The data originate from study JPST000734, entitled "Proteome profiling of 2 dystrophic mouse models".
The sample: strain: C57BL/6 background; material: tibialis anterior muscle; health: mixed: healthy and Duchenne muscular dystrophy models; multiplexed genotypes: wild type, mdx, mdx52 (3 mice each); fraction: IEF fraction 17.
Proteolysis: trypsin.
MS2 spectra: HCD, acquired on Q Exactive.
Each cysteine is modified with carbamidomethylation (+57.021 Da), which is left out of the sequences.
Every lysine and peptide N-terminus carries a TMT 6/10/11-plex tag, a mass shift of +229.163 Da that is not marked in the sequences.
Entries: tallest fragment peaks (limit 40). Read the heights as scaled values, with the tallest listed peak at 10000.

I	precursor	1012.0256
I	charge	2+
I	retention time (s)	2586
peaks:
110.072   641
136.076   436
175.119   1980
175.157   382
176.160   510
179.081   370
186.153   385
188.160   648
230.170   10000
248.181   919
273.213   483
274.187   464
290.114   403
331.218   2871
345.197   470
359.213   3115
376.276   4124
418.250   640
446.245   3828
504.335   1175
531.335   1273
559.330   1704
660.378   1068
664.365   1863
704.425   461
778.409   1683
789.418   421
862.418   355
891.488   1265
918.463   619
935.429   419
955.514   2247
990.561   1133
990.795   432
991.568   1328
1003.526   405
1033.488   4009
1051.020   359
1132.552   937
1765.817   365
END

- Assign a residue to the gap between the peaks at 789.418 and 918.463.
  gap=129.045; residue=glutamate (E); residue mass=129.043

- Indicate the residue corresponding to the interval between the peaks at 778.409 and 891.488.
  The two peaks differ by 113.079; this matches leucine or isoleucine (L/I), residue mass 113.084.

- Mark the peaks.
  m/z 376.28: y1 +K
m/z 504.34: y2 +Q
m/z 664.37: y3 +C
m/z 778.41: y4 +N
m/z 891.49: y5 +L
m/z 990.56: y6 +V
m/z 359.21: b1 +E
m/z 446.25: b2 +S
m/z 559.33: b3 +L
m/z 660.38: b4 +T
m/z 789.42: b5 +E
m/z 918.46: b6 +E
m/z 1033.49: b7 +D
m/z 1132.55: b8 +V
m/z 331.22: a1
m/z 418.25: a2
m/z 531.34: a3
m/z 230.17: cleaved tag
m/z 991.57: y6 isotope

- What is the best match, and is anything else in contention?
  ESLTEEDVLNCQK - 0.99

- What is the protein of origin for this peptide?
  Integrator complex subunit 13 (IntS13, Q8QZV7), residues 484 to 496.

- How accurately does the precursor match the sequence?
  The deviation from the calculated m/z of 1012.0245 is +1.1 ppm.

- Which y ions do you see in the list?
  y1, y2, y3, y4, y5 and y6.

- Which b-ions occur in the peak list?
  b1, b2, b3, b4, b5, b6, b7 and b8.